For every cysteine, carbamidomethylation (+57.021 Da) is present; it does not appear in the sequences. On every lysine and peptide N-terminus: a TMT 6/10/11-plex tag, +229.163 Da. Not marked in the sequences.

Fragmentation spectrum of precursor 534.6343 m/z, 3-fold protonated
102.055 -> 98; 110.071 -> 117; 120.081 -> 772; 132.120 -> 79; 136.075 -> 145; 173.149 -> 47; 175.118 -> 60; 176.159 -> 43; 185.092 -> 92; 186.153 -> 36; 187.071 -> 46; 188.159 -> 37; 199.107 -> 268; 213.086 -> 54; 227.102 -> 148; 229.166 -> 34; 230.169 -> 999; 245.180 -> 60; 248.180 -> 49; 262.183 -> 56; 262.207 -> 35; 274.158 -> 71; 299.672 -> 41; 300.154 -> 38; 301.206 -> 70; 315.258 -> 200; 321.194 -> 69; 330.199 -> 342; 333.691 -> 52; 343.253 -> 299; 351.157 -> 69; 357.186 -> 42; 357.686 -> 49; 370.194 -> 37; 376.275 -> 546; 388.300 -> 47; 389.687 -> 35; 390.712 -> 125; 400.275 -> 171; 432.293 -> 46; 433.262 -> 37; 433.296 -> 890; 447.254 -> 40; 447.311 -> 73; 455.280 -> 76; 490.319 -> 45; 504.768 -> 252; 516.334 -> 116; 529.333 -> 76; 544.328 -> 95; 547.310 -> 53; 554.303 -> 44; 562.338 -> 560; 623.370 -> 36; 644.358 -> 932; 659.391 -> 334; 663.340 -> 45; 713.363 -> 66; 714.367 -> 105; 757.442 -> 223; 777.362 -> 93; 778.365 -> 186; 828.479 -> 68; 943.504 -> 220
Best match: IWDLADPEGK
Assignment confidence: 99%
Other candidates: none
Modified residues: only the fixed ones
Error: -3.5 ppm
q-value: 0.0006
Source protein: Epidermal growth factor receptor substrate 15-like 1 (Eps15l1, Q60902)
Observed mass: 1600.881 Da
Fragment ions: y1 at 376.28 | y2 at 433.30 | y3 at 562.34 | y4 at 659.39 | y4²⁺ at 330.20 | b1 at 343.25 | b2 at 529.33 | b3 at 644.36 | b4 at 757.44 | b5 at 828.48 | b6 at 943.50 | y3-H2O at 544.33 | y4-H2O²⁺ at 321.19 | a1 at 315.26 | int DP-CO at 185.09 | int AD at 187.07 | int PE-CO at 199.11 | int DP at 213.09 | int PE at 227.10 | int DLA at 300.15 | imm(E) at 102.06 | tag ion at 230.17

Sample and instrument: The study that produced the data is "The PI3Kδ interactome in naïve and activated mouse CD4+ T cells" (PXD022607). The sample was prepared from Mus musculus. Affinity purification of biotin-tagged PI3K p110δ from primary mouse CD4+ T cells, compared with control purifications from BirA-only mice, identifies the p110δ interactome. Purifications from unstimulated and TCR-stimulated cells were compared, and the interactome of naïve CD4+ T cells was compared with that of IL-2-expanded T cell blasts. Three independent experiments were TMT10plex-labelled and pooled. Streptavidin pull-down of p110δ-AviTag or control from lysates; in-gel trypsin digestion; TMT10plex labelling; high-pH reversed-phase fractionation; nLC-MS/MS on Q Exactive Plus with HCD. Experimental condition: material: CD4+ T cell blasts; extract: streptavidin affinity purification; mixed: p110δ-AviTag vs control pull-down, unstimulated vs TCR-stimulated. Protein cleavage by trypsin. MS instrument: Q Exactive Plus | fragmentation: HCD.